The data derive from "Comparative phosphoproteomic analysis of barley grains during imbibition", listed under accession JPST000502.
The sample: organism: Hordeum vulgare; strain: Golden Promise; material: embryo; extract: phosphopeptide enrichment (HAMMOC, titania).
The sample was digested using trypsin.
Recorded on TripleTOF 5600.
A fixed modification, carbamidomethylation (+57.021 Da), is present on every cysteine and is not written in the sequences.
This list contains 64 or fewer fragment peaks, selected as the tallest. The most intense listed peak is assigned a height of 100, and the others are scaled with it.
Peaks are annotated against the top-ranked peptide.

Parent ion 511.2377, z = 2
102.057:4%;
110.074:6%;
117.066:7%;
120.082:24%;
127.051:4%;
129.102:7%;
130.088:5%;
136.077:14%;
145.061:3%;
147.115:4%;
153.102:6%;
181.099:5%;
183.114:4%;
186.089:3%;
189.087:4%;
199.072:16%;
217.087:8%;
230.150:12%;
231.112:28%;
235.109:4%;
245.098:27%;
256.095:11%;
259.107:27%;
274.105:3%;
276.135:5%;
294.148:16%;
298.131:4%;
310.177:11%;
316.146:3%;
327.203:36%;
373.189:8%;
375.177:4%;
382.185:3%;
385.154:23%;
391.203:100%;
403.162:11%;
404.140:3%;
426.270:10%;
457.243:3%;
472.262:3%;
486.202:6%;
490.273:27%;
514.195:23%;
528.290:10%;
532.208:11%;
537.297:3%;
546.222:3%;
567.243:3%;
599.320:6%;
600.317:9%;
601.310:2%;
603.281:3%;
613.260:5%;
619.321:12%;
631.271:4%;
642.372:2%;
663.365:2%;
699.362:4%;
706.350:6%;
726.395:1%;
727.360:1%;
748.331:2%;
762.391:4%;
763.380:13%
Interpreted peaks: 117.066 int. GS-CO | 120.082 imm. F | 127.051 int. GS-H2O | 129.102 y1-H2O | 130.088 y1-NH3 | 145.061 int. GS | 147.115 y1 | 230.150 y2-CH4SO | 231.112 a2 | 245.098 int. PM(+15.99) | 256.095 int. GSE-H2O | 259.107 b2 | 274.105 int. GSE | 294.148 y2 | 327.203 y3-CH4SO | 373.189 y7-H2O²⁺ | 382.185 y7²⁺ | 385.154 b4-H2O | 391.203 y3 | 403.162 b4 | 426.270 y4-CH4SO | 472.262 y4-H2O | 490.273 y4 | 514.195 b5-H2O | 532.208 b5 | 601.310 y5-H2O | 603.281 a6 | 613.260 b6-H2O | 619.321 y5 | 631.271 b6 | 706.350 y6 | 763.380 y7
Best candidate: (-17.03)-QFGSEVPM(+15.99)K
Reliability: very strong, 99%
Not ruled out: none found
Elemental formula: C45H68N10O15S
Residues whose order the peaks leave open: Q1-F2